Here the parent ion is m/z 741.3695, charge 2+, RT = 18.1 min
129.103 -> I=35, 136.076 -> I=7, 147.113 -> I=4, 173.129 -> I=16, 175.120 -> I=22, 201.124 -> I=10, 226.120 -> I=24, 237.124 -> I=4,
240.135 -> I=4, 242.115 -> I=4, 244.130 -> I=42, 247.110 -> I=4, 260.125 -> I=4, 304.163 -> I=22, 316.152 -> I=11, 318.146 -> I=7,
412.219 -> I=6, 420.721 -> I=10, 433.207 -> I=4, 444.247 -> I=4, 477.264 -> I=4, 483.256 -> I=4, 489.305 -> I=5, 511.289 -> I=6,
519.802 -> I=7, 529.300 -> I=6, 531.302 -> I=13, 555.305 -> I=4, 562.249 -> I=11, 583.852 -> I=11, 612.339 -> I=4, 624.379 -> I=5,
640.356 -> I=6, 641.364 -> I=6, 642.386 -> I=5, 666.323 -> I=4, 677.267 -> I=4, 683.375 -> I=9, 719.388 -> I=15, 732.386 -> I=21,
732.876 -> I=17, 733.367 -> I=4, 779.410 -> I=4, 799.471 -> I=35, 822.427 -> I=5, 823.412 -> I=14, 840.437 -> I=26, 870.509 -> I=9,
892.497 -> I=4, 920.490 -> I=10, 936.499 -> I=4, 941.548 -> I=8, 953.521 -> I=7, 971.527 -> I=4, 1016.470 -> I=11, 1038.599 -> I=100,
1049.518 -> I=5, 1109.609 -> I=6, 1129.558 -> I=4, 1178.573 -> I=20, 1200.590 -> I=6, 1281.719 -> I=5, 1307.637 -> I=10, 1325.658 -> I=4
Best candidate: YTALSLRDEEER 0.90
Monoisotopic mass: 1480.7158 Da; Precursor error: +5.8 ppm; Share of listed intensity explained: 20%; Backbone bonds with an ion: 4 of 11; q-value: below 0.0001; Stretches of unproven order: Y1-D8
Labelled peaks: 175.120 y1; 304.163 y2; 1178.573 b10; 562.249 y4; 1016.470 y8-NH3; 920.490 b8; 136.076 immonium Y; 318.146 b3-H2O; 1200.590 y10-NH3; 1049.518 b9; 433.207 y3; 1129.558 y9-NH3; 237.124 a2; 247.110 b2-H2O; 892.497 a8
Another precursor seems to contribute: TTGIGVLPPDEARR, charge 2, m/z 741.41; its peaks: 260.125 b3; 529.300 b6; 531.302 y4; 642.386 b7; 840.437 y7; 953.521 y8; 1109.609 y10

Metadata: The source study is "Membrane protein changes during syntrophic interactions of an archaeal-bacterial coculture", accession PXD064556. The study covers Nitratidesulfovibrio vulgaris str. Hildenborough and Methanococcus maripaludis S2. Recorded for this sample: material: whole cells; medium: CCMA medium, anaerobic, 37 °C; time: stationary phase. Digestion enzyme: trypsin. Tandem mass spectra were obtained on Orbitrap Exploris 480 by means of HCD fragmentation.